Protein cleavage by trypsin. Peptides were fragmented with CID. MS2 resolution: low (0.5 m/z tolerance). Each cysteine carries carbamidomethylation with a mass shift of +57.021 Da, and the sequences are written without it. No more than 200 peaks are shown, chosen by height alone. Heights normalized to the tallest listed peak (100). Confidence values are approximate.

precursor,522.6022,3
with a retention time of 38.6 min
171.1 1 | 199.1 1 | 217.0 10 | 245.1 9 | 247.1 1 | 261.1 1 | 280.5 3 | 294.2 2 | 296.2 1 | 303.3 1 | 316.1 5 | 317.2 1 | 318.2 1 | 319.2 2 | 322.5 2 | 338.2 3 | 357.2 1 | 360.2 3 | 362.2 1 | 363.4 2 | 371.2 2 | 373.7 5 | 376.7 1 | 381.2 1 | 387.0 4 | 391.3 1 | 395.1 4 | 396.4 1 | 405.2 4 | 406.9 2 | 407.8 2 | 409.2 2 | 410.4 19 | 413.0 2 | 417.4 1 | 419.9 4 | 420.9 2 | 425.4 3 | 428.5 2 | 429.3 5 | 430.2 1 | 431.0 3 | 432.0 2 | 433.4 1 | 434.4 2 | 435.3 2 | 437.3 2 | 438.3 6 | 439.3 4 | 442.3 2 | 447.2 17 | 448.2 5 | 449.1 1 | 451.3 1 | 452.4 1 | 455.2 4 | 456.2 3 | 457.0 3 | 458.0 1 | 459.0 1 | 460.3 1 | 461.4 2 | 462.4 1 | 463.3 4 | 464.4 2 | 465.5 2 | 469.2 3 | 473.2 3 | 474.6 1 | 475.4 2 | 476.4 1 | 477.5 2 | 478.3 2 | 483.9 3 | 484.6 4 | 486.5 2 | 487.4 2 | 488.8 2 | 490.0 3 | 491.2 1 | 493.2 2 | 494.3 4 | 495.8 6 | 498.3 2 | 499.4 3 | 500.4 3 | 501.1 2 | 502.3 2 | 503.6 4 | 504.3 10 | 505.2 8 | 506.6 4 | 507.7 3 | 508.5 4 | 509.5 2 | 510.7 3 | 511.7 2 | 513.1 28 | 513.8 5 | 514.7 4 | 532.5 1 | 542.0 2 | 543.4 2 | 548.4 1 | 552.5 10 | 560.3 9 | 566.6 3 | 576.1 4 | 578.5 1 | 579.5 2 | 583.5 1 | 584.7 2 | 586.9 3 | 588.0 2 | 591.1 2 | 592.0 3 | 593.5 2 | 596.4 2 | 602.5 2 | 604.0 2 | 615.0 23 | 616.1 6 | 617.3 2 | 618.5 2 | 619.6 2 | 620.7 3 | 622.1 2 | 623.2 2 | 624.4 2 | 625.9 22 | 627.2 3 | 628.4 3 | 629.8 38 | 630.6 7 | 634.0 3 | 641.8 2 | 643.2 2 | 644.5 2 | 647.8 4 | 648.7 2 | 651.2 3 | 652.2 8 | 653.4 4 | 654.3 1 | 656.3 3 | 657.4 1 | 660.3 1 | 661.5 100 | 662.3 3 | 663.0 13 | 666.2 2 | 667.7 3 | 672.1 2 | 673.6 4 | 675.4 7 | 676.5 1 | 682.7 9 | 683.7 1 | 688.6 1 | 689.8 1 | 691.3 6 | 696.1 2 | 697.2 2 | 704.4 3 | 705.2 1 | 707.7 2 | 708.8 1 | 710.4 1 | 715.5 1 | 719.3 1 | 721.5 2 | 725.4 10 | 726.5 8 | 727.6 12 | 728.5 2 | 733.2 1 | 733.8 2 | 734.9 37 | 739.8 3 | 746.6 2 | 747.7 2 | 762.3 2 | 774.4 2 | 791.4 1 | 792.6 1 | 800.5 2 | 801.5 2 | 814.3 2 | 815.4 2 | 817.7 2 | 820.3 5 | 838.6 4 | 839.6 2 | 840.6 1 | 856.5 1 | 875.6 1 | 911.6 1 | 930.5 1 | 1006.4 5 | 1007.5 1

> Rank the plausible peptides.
{"PFAFIDEADISGRK": 0.99}

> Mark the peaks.
217.0 a2+, 245.1 b2+, 316.1 b3+, 360.2 y3+, 447.2 y4+, 448.2 y4+ iso1, 463.3 b4+, 552.5 y10++, 560.3 y5+, 625.9 y11++, 661.5 y12++, 675.4 y6+, 676.5 y6+ iso1, 691.3 b6+, 734.9 y13++, 820.3 b7+, 1006.4 b9+, 1007.5 b9+ iso1

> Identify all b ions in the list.
b2, b3, b4, b6, b7 and b9.

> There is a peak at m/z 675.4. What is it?
The signal at m/z 675.4 corresponds to y6+, namely the last 6 residues (DISGRK), charge 1+.

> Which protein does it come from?
Aminomethyltransferase (gcvT, P54378), residues 168 to 181.

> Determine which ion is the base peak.
Peak at m/z 661.5, assigned y12++: the last 12 residues (AFIDEADISGRK), charge 2+.